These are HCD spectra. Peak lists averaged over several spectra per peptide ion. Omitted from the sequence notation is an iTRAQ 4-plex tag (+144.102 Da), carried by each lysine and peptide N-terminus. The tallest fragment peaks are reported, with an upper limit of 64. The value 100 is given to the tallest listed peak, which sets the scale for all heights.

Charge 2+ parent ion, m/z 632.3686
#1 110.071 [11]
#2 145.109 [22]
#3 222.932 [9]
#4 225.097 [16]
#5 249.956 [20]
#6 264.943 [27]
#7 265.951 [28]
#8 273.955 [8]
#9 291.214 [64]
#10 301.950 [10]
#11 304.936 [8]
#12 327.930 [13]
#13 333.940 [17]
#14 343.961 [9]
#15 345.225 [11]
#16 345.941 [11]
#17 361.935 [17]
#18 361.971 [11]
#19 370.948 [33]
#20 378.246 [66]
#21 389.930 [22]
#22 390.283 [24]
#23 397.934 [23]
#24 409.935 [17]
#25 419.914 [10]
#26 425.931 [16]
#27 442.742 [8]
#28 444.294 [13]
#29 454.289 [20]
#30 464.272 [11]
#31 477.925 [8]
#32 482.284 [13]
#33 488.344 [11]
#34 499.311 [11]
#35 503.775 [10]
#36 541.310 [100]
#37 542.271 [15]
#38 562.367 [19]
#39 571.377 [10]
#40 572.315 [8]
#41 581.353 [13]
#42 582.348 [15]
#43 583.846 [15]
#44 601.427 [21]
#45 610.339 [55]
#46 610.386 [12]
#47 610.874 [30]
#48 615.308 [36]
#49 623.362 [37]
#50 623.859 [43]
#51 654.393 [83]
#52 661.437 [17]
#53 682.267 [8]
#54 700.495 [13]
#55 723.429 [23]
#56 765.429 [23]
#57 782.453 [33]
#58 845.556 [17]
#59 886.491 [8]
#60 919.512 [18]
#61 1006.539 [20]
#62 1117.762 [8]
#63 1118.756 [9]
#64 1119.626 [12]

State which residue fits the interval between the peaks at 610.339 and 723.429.
The peaks are 113.090 apart, matching leucine or isoleucine (L/I) with residue mass 113.084.

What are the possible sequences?
#1 LSHQIYSK - firm

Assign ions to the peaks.
110.071 → H immonium
145.109 → cleaved tag
225.097 → int. SH
291.214 → y1
345.225 → b2
378.246 → y2
454.289 → a3
464.272 → b3-H2O
482.284 → b3
503.775 → y7²⁺
541.310 → y3
542.271 → int. HQIY
582.348 → a4
610.339 → b4
623.362 → parent-H2O²⁺
623.859 → parent-NH3²⁺
654.393 → y4
723.429 → b5
765.429 → y5-NH3
782.453 → y5
886.491 → b6
919.512 → y6
1006.539 → y7

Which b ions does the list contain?
b2, b3, b4, b5 and b6.